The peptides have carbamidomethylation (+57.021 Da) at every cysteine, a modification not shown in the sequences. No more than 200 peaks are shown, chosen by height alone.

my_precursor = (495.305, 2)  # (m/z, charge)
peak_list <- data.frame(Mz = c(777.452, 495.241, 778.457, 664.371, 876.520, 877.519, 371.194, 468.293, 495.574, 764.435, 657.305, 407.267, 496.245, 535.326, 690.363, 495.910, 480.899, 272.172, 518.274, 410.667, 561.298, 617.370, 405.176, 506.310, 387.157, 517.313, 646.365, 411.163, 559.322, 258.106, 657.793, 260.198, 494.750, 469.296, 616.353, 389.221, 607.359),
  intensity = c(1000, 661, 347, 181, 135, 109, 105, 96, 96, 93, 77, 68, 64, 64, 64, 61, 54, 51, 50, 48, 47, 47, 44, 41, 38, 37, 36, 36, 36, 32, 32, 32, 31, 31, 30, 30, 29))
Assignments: y2 = 260.20; y3 = 407.27; y4 = 535.33; y5 = 664.37; y6 = 777.45; y7 = 876.52; y4-H2O = 517.31; LEQ internal = 371.19; QFL internal = 389.22; EQF internal = 405.18; y6 isotope = 778.46; y7 isotope = 877.52
Likeliest peptide: LVLEQFLK, confident
Elemental formula: C48H80N10O12
Bonds covered: 6 of 7
From protein: acyl-CoA oxidase (MXAN_6432, Q1CYG7)
Position in protein: 566-573
Taxon: Myxococcus xanthus
Residues the ladder does not order: L7-K8

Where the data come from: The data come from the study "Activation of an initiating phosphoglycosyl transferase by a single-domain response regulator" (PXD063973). The sample derives from Myxococcus xanthus DK 1622. The proteins had been digested by trypsin. Run on Orbitrap Exploris 480, fragmented with HCD.